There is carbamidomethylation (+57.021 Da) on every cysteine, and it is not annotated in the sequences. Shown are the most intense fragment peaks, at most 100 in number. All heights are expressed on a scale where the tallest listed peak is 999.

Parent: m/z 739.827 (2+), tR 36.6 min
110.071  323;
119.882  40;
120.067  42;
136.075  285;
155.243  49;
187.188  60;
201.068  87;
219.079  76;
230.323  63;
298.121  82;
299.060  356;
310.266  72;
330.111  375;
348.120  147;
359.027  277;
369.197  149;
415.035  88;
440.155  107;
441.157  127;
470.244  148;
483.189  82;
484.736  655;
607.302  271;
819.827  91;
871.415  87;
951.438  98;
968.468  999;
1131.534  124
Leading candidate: MSEYPTYHTHGR
Assignment confidence: 99%
Modified residues: none | Molecular formula: C64H91N19O20S | Theoretical neutral mass: 1477.6408 Da | Matched intensity: 71% | Protein match: Mucin-1 (MUC1, P15941) | Organism: Homo sapiens | Measured neutral mass: 1477.639 Da | Order not shown by the fragments: M1-S2, T6-Y7, H10-R12
Matched peaks: imm H (110.071), imm Y (136.075), b2-H2O (201.068), b2 (219.079), b3-H2O (330.111), b3 (348.120), y3 (369.197), y4 (470.244), y8^2+ (484.736), y5 (607.302), y7 (871.415), y8-NH3 (951.438), y8 (968.468), y9 (1131.534)

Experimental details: Sample origin: Homo sapiens. Dissociation method: HCD.